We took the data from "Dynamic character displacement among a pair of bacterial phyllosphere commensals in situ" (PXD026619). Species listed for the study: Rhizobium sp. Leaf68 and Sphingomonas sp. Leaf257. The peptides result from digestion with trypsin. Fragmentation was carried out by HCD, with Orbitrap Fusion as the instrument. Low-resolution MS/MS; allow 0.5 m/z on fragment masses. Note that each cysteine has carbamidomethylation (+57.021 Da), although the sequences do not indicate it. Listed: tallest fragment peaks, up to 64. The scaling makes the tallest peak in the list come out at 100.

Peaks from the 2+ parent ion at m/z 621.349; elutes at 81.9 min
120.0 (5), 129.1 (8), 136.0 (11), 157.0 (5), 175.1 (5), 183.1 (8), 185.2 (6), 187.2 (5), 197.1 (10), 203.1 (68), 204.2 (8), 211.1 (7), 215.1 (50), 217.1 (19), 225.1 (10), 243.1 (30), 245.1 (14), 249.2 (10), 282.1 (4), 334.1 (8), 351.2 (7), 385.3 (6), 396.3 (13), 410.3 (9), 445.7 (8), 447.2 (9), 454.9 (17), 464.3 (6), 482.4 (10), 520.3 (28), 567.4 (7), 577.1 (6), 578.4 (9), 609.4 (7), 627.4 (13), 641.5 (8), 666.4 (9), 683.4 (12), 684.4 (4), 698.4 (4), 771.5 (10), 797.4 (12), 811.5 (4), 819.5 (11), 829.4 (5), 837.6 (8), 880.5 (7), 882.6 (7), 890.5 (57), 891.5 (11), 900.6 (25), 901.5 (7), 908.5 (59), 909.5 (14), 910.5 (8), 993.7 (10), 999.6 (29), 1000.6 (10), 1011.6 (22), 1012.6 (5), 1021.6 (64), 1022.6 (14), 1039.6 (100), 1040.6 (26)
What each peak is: y2-H2O (185.2); y2 (203.1); a2 (215.1); b2-H2O (225.1); b2 (243.1); y3 (334.1); b8(2+) (454.9); b9(2+) (520.3); b5-H2O (609.4); b5 (627.4); y7 (771.5); b7-H2O (819.5); b7 (837.6); a8 (880.5); y8-H2O (882.6); b8-H2O (890.5); y8 (900.6); y8 M+1 (901.5); b8 (908.5); b8 M+1 (909.5); y9 (999.6); y9 M+1 (1000.6); a9 (1011.6); b9-H2O (1021.6); b9 (1039.6); b9 M+1 (1040.6)
Best hit: ELVERPLAMLA
ID confidence: 0.99
Modifications: none; Molecular formula: C55H96N14O16S; Matched intensity: 69%; Bonds covered: 7 of 10; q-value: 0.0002; Measured neutral mass: 1240.683 Da; Stretches of unproven order: E1-L2, P6-L7, L10-A11